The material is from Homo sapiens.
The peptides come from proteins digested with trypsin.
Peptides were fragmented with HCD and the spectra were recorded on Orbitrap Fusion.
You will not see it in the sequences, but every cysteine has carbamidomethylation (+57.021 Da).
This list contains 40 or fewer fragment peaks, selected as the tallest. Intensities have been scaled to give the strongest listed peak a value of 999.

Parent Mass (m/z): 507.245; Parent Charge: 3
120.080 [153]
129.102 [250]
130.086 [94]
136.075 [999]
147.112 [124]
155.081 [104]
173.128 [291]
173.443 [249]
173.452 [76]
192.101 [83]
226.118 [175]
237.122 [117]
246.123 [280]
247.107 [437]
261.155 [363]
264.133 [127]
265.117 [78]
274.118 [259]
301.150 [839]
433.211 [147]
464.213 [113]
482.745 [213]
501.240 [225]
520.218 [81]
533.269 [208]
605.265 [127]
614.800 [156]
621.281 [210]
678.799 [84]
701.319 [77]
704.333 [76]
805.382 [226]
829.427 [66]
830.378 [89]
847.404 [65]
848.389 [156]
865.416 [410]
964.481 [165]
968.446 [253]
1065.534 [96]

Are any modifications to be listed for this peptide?
Affirmative: deamidation on N10.

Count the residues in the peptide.
Its length is 12 residues.

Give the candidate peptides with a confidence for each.
1. QYYTVFDRAN[+0.9840]NK (prob. 95%)

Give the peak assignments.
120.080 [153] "immonium F"
129.102 [250] "y(1)-18"
130.086 [94] "y(1)-17"
136.075 [999] "immonium Y"
147.112 [124] "y(1)"
155.081 [104] "?"
173.128 [291] "?"
173.443 [249] "?"
173.452 [76] "?"
192.101 [83] "?"
226.118 [175] "?"
237.122 [117] "internal YT-28"
246.123 [280] "?"
247.107 [437] "internal YT-18"
261.155 [363] "y(2)"
264.133 [127] "a(2)"
265.117 [78] "internal YT"
274.118 [259] "b(2)-18"
301.150 [839] "?"
433.211 [147] "y(7)^2+"
464.213 [113] "?"
482.745 [213] "y(8)^2+"
501.240 [225] "parent-18^3+"
520.218 [81] "?"
533.269 [208] "y(9)^2+"
605.265 [127] "?"
614.800 [156] "y(10)^2+"
621.281 [210] "b(10)-18^2+"
678.799 [84] "b(11)-17^2+"
701.319 [77] "y(6)-17"
704.333 [76] "?"
805.382 [226] "?"
829.427 [66] "?"
830.378 [89] "?"
847.404 [65] "y(7)-18"
848.389 [156] "y(7)-17"
865.416 [410] "y(7)"
964.481 [165] "y(8)"
968.446 [253] "?"
1065.534 [96] "y(9)"

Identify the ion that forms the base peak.
The m/z 136.075 peak is immonium Y, meaning the immonium ion of tyrosine.

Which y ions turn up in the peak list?
y1, y2, y7, y8, y9 and y10.

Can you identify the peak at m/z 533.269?
That's y(9)^2+ at m/z 533.269, in other words the last 9 residues (TVFDRANNK), charge 2+.